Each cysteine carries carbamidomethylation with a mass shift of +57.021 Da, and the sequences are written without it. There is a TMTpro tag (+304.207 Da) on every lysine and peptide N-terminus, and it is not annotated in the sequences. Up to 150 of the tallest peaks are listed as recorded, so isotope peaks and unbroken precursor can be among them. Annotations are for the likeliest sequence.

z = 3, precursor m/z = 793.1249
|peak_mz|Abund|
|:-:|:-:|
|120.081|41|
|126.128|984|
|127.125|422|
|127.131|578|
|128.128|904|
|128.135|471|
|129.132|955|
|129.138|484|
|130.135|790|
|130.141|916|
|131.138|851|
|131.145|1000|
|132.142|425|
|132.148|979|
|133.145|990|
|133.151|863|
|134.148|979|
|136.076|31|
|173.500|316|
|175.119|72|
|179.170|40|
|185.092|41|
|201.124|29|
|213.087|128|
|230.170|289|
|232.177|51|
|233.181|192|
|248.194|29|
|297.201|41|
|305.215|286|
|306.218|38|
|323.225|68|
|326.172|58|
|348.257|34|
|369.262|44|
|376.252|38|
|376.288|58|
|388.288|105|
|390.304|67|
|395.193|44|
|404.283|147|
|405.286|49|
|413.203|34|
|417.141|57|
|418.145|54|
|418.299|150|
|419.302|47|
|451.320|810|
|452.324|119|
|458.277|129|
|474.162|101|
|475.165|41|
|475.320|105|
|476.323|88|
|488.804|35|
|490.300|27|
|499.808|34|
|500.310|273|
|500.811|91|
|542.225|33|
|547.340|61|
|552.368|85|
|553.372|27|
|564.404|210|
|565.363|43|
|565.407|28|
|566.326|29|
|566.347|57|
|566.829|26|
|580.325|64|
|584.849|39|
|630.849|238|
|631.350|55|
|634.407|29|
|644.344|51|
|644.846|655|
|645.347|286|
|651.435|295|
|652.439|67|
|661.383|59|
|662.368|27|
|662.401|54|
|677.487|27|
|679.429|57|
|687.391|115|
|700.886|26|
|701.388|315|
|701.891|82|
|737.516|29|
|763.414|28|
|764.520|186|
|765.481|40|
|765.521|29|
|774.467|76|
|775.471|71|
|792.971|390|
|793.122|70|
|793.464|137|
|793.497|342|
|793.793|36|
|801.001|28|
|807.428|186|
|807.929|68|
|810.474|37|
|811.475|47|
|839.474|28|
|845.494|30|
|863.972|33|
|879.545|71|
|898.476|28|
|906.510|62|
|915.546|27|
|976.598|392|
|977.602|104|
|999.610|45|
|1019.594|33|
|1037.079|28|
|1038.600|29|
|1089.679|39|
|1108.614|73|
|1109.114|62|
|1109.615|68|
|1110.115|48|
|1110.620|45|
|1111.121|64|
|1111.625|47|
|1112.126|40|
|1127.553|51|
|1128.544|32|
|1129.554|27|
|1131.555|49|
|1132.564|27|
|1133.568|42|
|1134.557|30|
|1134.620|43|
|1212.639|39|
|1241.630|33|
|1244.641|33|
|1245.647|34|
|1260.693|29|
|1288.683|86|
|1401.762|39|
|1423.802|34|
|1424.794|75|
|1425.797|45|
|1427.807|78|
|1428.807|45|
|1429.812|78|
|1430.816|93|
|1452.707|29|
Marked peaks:
y1 +K 451.320
y2 +L 564.404
y3 +S 651.435
y4 +I 764.520
y5 +D 879.545
y6 +P 976.598
y6++ 488.804
y7 +L 1089.679
b1 +K 737.516
b1++ 369.262
b3 +FD 999.610
b3++ 500.310
b4++ +C 580.325
b5 +E 1288.683
b5++ 644.846
b6 +L 1401.762
b6++ 701.388
b8++ +PD 807.428
b9++ +I 863.972
y3-NH3 634.407
b10-H2O++ 898.476
a5 1260.693
p+++ 793.122
PD-CO internal 185.092
IS internal 201.124
PD internal 213.087
LPD internal 326.172
PDIS internal 413.203
immonium F 120.081
tag ion 305.215
reporter ion 126.128
reporter ion 127.125
reporter ion 127.131
reporter ion 128.128
reporter ion 128.135
reporter ion 129.132
reporter ion 129.138
reporter ion 130.135
reporter ion 130.141
reporter ion 131.138
reporter ion 131.145
reporter ion 132.142
reporter ion 132.148
reporter ion 133.145
reporter ion 133.151
reporter ion 134.148
tag ion iso1 306.218
y1 iso1 452.324
b3++ iso1 500.811
y2 iso1 565.407
b5++ iso1 645.347
y3 iso1 652.439
b6++ iso1 701.891
y4 iso1 765.521
b8++ iso1 807.929
y6 iso1 977.602
Leading candidate: KFDCELPDISLK - 99%
PTMs: only the fixed ones; Error: -0.7 ppm; Matched intensity: 74%; Cleavages seen: 10 of 11; Protein match: RB1-inducible coiled-coil protein 1 (Rb1cc1, D3ZHK4); Position in protein: 568-579; Protein's organism: Rattus norvegicus
Likely interfering peptide: LENLMLDK, charge 2, m/z 792.47; its peaks: b2 547.340, y2 566.347, b3 661.383, y3 679.429, b4 774.467, y4 810.474

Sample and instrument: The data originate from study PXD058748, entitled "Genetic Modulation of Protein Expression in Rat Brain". In terms of species, the sample is from Rattus norvegicus. The peptides result from digestion with trypsin. The peptide ions were fragmented by HCD; the mass spectrometer was Orbitrap Fusion.